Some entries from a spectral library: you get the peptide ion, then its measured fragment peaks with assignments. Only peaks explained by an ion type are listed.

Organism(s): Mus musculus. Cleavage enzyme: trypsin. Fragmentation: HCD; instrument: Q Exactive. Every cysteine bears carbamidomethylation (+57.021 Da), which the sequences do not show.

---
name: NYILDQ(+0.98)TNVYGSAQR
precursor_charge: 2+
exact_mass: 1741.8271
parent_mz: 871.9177
peak_list:
  136.075: 40  # Y immonium
  175.118: 16  # y1
  250.118: 100  # a2
  278.114: 91  # b2
  391.197: 73  # b3
  518.266: 15  # y5
  681.324: 45  # y6
  894.442: 24  # y8
  995.491: 34  # y9
  1124.535: 35  # y10
  1239.554: 39  # y11
  1352.639: 59  # y12
  1465.731: 21  # y13
Confidence: 0.99